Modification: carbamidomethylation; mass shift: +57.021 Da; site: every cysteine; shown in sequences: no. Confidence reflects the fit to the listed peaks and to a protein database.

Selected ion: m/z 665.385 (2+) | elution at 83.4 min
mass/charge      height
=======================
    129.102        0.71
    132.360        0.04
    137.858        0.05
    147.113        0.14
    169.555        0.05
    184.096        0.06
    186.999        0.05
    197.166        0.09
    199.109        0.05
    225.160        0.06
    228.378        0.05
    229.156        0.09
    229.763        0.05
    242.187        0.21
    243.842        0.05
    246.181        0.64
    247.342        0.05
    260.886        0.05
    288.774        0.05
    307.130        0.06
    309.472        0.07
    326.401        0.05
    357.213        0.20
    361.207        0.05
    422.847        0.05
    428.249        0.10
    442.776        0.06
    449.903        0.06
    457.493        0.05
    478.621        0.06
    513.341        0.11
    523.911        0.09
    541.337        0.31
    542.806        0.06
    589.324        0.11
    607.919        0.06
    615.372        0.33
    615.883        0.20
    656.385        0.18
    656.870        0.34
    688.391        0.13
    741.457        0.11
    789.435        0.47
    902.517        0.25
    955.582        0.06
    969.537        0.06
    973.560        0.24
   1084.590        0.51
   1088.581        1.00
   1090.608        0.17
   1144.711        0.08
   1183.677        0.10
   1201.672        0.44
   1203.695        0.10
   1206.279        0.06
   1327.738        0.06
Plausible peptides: {"KIDAITVK[Succinyl]DVK": "almost certain, 99%"}
Mods: succinylation on K8 | Theoretical neutral mass: 1328.7551 Da | Cleavages seen: 10 of 10 | Protein: Cytochrome b-c1 complex subunit 1, mitochondrial (COR1, P07256) | Protein positions: 409-419 | Stretches of unproven order: none
Fragment ions:
| m/z | ion |
|---|---|
| 147.11 | y1 |
| 246.18 | y2 |
| 361.21 | y3 |
| 589.32 | y4 |
| 688.39 | y5 |
| 789.44 | y6 |
| 902.52 | y7 |
| 973.56 | y8 |
| 1088.58 | y9 |
| 1201.67 | y10 |
| 242.19 | b2 |
| 357.21 | b3 |
| 428.25 | b4 |
| 541.34 | b5 |
| 741.46 | b7 |
| 1084.59 | b9 |
| 542.81 | b9^2 |
| 1183.68 | b10 |
| 129.10 | y1-H2O |
| 229.16 | y2-NH3 |
| 225.16 | b2-NH3 |
| 513.34 | a5 |
| 656.39 | precursor-H2O^2 |
| 656.87 | precursor-NH3^2 |

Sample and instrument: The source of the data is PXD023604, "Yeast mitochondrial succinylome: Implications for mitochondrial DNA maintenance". organism=Saccharomyces cerevisiae. Enzyme: trypsin. The measurements used LTQ Orbitrap Elite as the mass spectrometer and HCD for fragmentation.